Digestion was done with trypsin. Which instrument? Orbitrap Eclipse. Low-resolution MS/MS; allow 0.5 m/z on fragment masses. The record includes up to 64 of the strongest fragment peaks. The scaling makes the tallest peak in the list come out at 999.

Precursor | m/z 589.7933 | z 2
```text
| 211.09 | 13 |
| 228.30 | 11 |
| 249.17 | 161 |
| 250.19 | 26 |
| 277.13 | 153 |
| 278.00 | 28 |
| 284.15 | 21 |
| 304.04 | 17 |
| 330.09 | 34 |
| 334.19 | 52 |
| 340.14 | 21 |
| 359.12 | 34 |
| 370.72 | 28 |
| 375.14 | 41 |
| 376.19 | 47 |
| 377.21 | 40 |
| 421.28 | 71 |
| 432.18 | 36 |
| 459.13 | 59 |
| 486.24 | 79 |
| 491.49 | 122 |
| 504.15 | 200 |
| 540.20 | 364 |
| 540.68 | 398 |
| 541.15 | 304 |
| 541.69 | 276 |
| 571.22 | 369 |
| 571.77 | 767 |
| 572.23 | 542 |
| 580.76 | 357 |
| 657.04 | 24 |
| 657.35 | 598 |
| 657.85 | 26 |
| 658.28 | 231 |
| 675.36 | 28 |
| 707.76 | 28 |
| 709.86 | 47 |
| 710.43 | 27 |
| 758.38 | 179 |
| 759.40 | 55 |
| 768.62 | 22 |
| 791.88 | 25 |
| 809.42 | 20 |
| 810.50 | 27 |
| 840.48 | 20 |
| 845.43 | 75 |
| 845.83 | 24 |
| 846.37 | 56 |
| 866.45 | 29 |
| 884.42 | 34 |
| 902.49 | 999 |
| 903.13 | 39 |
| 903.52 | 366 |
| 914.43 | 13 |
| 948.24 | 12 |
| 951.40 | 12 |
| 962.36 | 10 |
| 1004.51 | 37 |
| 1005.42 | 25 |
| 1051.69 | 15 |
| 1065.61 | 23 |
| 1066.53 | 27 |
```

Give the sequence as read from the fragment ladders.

The precursor appears at m/z 589.7933 with charge 2+; its neutral mass is 1177.572 Da.

Stepping through the y ions from the C-terminus, beginning from water plus a proton (19.018):
y 432.18: +413.16 = a gap, not read here
y 657.35: +225.17 = perhaps K/Q + P (order unknown)
y 758.38: +101.03 = T
y 845.43: +87.05 = S
y 902.49: +57.06 = G
y 1065.61: +163.12 = Y
Remainder from the last y ion to MH+: 112.97 = L/I

The b-ion series, read from the N-terminus, with a start of 1.007 (one proton):
b2 277.13: +276.12 = perhaps E + F, or E + M(+15.99), or L/I + Y (order unknown)
b3 334.19: +57.06 = G
b4 421.28: +87.09 = S
b 1004.51: +583.23 = a gap, not read here
From the end of the b ladder to the whole peptide (MH+, less water): 156.06 = R

Between the cleavages of b 1004.51 and y 432.18, by the precursor mass: 257.10 = perhaps A + W, or E + K/Q, or R + T (order unknown)

Reading, N- to C-terminus: LYGST[gap 225.17][gap 257.10]R (unresolved stretches are given as masses). I and L are not distinguished.

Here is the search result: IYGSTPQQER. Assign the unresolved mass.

225.17 Da is PQ, whose residues add up to 225.111.
257.10 Da is QE, whose residues add up to 257.101.
Calculated mass 1177.573 Da; observed 1177.572 Da.

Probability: 0.99
Peak labels: y8 (902.49), y5 (657.35), prec-H2O++ (580.76), b5-H2O (504.15), y6 (758.38), a2 (249.17), b2 (277.13), y7 (845.43), b4 (421.28), y6 M+1 (759.40), b3 (334.19), b9 (1004.51), y3 (432.18), y8-H2O (884.42), b9 M+1 (1005.42), y9 (1065.61)